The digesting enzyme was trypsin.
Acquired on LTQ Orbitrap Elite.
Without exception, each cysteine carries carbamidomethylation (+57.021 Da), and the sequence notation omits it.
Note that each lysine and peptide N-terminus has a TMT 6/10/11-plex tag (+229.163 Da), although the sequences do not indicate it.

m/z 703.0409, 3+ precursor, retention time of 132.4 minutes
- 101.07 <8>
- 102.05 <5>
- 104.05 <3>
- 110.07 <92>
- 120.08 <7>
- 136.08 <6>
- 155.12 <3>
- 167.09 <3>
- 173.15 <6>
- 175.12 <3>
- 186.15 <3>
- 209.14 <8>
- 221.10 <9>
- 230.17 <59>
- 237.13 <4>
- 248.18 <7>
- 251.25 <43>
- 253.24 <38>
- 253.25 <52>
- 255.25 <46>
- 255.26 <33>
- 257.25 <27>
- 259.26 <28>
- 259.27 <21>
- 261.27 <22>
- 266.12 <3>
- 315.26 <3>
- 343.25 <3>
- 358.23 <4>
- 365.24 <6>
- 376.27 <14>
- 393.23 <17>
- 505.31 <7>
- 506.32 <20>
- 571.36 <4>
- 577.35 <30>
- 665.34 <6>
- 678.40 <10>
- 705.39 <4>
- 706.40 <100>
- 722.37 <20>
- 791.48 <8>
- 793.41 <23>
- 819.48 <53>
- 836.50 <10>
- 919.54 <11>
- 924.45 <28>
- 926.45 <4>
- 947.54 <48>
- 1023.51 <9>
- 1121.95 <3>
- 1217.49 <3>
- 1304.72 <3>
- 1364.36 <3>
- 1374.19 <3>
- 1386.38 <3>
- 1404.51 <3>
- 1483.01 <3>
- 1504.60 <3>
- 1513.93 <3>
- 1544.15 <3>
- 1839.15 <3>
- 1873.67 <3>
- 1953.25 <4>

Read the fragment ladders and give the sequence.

The neutral mass of the precursor (m/z 703.0409, 3+) is 2106.101 Da.

y ions, from the C-terminus, starting at water plus a proton (19.018):
y1 376.27: +357.25 = K(+229.16)
y2 505.31: +129.04 = E
y3 665.34: +160.03 = C(+57.02)
y4 722.37: +57.03 = G
y5 793.41: +71.04 = A
y6 924.45: +131.04 = M
y7 1023.51: +99.06 = V
The whole peptide (MH+) lies 1083.60 above the last y ion, matching an unread stretch

The b ladder begins at 1.007 (a proton) and is read from the N-terminus:
b1 393.23: +392.22 = Y with the terminal +229.16
b2 506.32: +113.09 = L/I
b3 577.35: +71.03 = A
b4 706.40: +129.05 = E
b5 819.48: +113.08 = L/I
b6 947.54: +128.06 = Q

Between the cleavages of b 947.54 and y 1023.51, by the precursor mass: 137.07 = H

The peptide matched here is YIAELQHVMAGCEK; its mass is calculated as 2106.101 Da. These steps cannot tell L from I.

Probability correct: 99%
Ions assigned: imm. Q (101.07) | imm. E (102.05) | imm. M (104.05) | imm. H (110.07) | imm. Y (136.08) | internal-HV-CO (209.14) | intact tag (230.17) | internal-HV (237.13) | internal-QH (266.12) | a1 (365.24) | y1 (376.27) | b1 (393.23) | y2 (505.31) | b2 (506.32) | b3 (577.35) | y3 (665.34) | a4 (678.40) | b4 (706.40) | y4 (722.37) | y5 (793.41) | b5 (819.48) | a6 (919.54) | y6 (924.45) | b6 (947.54) | y7 (1023.51)